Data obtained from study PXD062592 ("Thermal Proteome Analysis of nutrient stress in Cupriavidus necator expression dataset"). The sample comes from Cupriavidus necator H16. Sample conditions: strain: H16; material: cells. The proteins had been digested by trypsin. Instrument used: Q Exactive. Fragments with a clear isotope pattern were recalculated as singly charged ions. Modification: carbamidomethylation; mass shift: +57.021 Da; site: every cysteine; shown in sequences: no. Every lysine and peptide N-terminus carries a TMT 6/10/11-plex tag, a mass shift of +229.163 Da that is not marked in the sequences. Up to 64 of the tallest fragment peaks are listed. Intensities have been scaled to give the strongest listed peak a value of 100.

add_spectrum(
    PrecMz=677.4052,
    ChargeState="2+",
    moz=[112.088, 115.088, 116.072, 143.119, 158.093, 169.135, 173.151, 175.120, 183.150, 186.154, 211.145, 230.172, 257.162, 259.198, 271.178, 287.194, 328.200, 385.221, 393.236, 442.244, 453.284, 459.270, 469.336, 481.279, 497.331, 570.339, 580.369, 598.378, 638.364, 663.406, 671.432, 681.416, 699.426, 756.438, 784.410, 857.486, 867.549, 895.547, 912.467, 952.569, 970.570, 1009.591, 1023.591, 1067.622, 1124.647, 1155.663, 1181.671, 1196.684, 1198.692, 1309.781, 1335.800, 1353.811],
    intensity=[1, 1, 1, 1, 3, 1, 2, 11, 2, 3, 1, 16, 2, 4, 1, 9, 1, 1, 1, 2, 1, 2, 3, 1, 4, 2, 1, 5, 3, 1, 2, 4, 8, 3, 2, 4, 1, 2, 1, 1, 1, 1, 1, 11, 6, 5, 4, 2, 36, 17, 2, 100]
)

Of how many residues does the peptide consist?
12 amino acid residues.

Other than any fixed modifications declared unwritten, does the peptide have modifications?
No reportable modification.

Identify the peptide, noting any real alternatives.
GPLTTPVGGGIR, confident

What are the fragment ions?
| m/z | ion |
|---|---|
| 175.12 | y1 |
| 459.27 | y5 |
| 328.20 | y7(2+) |
| 756.44 | y8 |
| 857.49 | y9 |
| 970.57 | y10 |
| 1067.62 | y11 |
| 287.19 | b1 |
| 497.33 | b3 |
| 598.38 | b4 |
| 699.43 | b5 |
| 895.55 | b7 |
| 952.57 | b8 |
| 1009.59 | b9 |
| 158.09 | y1-17 |
| 271.18 | y2-17 |
| 385.22 | y4-17 |
| 442.24 | y5-17 |
| 638.36 | y7-17 |
| 580.37 | b4-18 |
| 681.42 | b5-18 |
| 259.20 | a1 |
| 469.34 | a3 |
| 671.43 | a5 |
| 867.55 | a7 |
| 1353.81 | parent |
| 481.28 | int(PVGGGI) |
| 112.09 | imm. R-17 |
| 230.17 | cleaved tag |

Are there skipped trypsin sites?
No missed sites.

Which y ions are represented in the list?
y1, y5, y7, y8, y9, y10 and y11.

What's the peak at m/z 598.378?
m/z 598.378 = b4; the first 4 residues (GPLT), charge 1+.